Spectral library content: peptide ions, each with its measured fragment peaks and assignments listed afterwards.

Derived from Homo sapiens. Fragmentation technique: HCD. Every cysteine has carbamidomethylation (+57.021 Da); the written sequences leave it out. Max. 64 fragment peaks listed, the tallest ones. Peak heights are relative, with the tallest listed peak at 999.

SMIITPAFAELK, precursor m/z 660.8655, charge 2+
120.081	30	Imm-F
129.102	22	y1-H2O
143.082	300	?
147.113	29	y1
169.098	38	int(PA)
173.129	21	?
191.085	522	a2
199.181	168	int(II-CO)
215.139	75	int(IT)
217.137	32	?
219.080	999	b2
227.175	150	int(II)
260.197	56	y2
284.009	32	?
287.142	83	?
299.107	20	?
302.116	30	?
310.212	27	int(IIT-H2O)
315.040	54	?
316.166	61	int(PAF)
318.145	19	?
320.128	23	?
328.223	76	int(IIT)
332.164	570	b3
348.155	26	int(FAE)
371.229	40	y3-H2O
387.204	72	int(PAFA)
388.225	84	y7++
389.242	43	y3
405.216	24	?
415.198	33	?
417.254	25	a4
433.210	49	?
438.745	57	y8++
445.248	78	b4
460.277	99	y4
470.239	30	?
471.988	19	?
488.250	39	?
496.994	33	?
516.246	156	int(PAFAE)
528.284	21	b5-H2O
542.824	45	y10-H2O++
546.296	54	b5
567.829	19	?
599.283	23	?
601.338	40	?
607.344	101	y5
617.291	84	?
629.330	104	int(PAFAEL)
678.380	49	y6
702.381	25	?
712.364	34	?
730.375	76	?
775.434	917	y7
832.458	62	?
843.466	46	?
858.472	35	y8-H2O
874.499	38	?
876.482	857	y8
971.560	31	y9-H2O
987.580	20	?
989.566	712	y9
1102.651	250	y10
Confidence: 0.99

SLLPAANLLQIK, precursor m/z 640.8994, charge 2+
120.080	75	?
129.102	27	y1-H2O
130.086	26	y1-NH3
136.076	152	?
141.101	73	int(PA-CO)
147.112	61	y1
159.091	21	?
169.096	131	int(PA)
173.128	406	a2
175.118	33	?
185.164	24	?
201.104	24	?
201.123	720	b2
211.143	26	int(LP)
240.133	69	int(PAA)
256.002	49	?
260.196	72	y2
269.184	52	?
274.012	66	?
284.009	197	?
294.949	25	?
297.028	87	?
313.022	31	?
314.206	73	b3
315.039	531	?
354.174	28	int(PAAN)
388.255	49	y3
450.234	28	?
465.958	21	?
467.259	57	int(PAANL)
471.988	236	?
473.779	26	?
479.966	28	?
484.299	801	y9++
496.991	125	?
501.339	104	y4
507.967	93	?
508.990	22	?
520.993	33	?
537.309	70	?
539.002	56	?
540.842	111	y10++
546.298	21	?
580.340	23	int(PAANLL)
614.419	74	y5
646.333	97	?
691.374	25	?
708.404	76	?
711.391	29	?
728.462	92	y6
767.924	53	?
799.499	218	y7
821.480	81	?
825.442	69	?
826.433	25	?
870.540	186	y8
873.972	28	?
875.429	34	?
946.558	30	?
967.591	999	y9
986.467	21	?
1080.667	50	y10
1091.599	30	?
1264.338	21	?
Confidence: 0.99